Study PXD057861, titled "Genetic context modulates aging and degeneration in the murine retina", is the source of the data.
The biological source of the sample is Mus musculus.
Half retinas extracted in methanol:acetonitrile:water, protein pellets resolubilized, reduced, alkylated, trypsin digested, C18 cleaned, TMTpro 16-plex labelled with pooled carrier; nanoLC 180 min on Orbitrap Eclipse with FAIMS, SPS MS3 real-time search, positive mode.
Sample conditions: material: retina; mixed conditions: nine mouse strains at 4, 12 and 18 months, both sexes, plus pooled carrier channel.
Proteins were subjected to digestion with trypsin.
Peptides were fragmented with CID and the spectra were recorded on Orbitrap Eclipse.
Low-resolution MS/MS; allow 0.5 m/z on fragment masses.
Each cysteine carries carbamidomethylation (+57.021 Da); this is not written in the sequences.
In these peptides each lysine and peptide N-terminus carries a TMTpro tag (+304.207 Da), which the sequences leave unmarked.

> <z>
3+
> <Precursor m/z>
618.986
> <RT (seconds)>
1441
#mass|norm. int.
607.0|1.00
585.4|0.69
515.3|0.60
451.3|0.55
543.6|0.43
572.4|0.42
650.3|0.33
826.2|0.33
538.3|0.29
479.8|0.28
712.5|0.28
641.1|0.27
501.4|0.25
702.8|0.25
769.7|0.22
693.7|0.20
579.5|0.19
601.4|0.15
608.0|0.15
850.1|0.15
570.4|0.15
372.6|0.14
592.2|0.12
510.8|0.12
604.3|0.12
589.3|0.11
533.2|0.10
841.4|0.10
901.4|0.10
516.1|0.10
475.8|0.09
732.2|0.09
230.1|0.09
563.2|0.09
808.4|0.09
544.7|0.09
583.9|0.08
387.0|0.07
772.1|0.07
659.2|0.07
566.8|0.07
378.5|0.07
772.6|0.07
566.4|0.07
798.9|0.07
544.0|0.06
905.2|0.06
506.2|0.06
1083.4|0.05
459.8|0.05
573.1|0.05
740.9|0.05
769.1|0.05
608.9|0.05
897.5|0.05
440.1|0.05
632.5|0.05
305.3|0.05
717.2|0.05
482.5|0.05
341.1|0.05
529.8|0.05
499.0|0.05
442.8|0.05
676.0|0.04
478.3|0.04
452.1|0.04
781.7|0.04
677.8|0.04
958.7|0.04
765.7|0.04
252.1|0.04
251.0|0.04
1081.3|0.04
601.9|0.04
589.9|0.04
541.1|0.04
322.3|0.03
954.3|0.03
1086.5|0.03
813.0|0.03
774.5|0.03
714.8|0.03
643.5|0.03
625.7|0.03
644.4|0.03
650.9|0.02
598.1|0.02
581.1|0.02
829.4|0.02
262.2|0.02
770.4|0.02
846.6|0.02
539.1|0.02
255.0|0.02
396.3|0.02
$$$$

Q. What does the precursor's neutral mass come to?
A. 1853.936 Da, from (m/z − 1.00728) × 3.

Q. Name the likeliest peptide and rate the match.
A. SHNEEGAGGSSSK (confidence 99%)

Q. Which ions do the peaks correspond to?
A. 451.3 = y(1) +K | 538.3 = y(2) +S | 712.5 = y(4) +SS | 826.2 = y(6) +GG | 897.5 = y(7) +A | 1083.4 = y(9) +EG | 607.0 = y(10)^2 +E | 732.2 = y(12)^2 +HN | 643.5 = b(3) +SHN | 901.4 = b(5) +EE | 479.8 = b(6)^2 +G | 515.3 = b(7)^2 +A | 1086.5 = b(8) +G | 543.6 = b(8)^2 | 572.4 = b(9)^2 +G | 702.8 = b(12)^2 +SSS | 650.3 = b(11)-H2O^2 | 501.4 = a(2) | 452.1 = y(1) iso1

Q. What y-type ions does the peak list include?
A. y1, y2, y4, y6, y7, y9, y10 and y12.

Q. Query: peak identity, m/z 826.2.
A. You are looking at y(6) at m/z 826.2, which corresponds to the last 6 residues (GGSSSK), charge 1+.

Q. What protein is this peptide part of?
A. Type II inositol 3,4-bisphosphate 4-phosphatase (Inpp4b, Q6P1Y8), residues 530 to 542.